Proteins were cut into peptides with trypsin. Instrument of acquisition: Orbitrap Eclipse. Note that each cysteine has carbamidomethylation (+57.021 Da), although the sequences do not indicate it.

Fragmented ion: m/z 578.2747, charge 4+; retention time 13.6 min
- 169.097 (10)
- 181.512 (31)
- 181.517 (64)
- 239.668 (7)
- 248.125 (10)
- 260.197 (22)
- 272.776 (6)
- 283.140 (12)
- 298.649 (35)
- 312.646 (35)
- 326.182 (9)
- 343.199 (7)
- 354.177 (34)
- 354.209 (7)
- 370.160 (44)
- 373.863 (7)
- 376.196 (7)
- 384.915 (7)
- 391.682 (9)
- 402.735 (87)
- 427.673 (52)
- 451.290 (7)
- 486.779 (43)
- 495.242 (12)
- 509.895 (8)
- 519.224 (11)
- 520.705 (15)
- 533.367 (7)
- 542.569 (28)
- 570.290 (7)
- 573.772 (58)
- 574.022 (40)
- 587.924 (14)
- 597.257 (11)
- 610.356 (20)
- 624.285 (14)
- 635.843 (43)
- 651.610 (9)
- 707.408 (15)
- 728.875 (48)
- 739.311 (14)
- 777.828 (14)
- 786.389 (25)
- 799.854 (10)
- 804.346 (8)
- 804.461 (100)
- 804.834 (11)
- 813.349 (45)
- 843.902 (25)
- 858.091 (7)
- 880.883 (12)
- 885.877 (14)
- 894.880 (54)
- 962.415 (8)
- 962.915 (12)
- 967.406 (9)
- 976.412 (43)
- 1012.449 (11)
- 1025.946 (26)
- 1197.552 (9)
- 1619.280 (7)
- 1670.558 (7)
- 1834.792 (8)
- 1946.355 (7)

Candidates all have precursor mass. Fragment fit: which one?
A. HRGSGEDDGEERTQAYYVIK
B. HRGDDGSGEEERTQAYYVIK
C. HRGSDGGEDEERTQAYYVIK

A: HRGSGEDDGEERTQAYYVIK. Matched b and y ions stand at 20 for A, 10 for B and 10 for C.

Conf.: 0.99
Ion assignments:
260.197,y2
343.199,y5^2
635.843,y10^2
728.875,y12^2
786.389,y13^2
843.902,y14^2
495.242,b5
248.125,b5^2
624.285,b6
312.646,b6^2
739.311,b7
370.160,b7^2
427.673,b8^2
520.705,b10^2
777.828,b14^2
813.349,b15^2
542.569,b15^3
894.880,b16^2
976.412,b17^2
1025.946,b18^2
804.346,b15-H2O^2
804.834,b15-NH3^2
885.877,b16-H2O^2
967.406,b17-H2O^2
573.772,precursor-H2O^4
574.022,precursor-NH3^4